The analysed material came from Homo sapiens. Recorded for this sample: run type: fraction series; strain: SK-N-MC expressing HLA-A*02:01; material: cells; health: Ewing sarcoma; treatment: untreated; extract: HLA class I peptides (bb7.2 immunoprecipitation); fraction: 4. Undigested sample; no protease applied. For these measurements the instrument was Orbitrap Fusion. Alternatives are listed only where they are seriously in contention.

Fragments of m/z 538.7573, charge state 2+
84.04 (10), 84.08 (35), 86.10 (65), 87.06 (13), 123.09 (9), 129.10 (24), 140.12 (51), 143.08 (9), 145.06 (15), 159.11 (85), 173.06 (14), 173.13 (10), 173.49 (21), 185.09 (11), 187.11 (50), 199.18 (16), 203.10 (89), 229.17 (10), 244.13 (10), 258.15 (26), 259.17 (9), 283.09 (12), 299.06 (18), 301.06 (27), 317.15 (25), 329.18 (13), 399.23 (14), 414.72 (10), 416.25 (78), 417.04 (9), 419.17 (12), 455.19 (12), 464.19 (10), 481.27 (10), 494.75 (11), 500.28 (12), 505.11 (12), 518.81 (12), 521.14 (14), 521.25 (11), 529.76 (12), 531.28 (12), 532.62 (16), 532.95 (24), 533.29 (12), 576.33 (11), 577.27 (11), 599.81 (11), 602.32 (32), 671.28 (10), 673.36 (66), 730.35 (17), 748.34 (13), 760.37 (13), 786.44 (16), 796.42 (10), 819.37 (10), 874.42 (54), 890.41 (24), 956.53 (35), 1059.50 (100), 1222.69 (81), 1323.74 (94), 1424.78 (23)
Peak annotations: immonium L/I (86.10); immonium N (87.06); a2 (159.11); y2-H2O (185.09); b2 (187.11); y2 (203.10); b3 (258.15); y3 (317.15); b4 (329.18); y4 (464.19); precursor-H2O^2+ (529.76); y5 (577.27); y7 (748.34); b8 (760.37); y8 (819.37); b9 (874.42); y9 (890.41)
Peptide: SVAAGNLM(+15.99)NPS
Chance of being right: 0.99
Molecular formula: C43H73N13O17S
Theoretical neutral mass: 1075.4968 Da
Matched intensity: 33%
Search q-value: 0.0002
Taxon: Homo sapiens
Precursor neutral mass: 1075.500 Da
Order taken from the database: S1-V2, G5-N6, P10-S11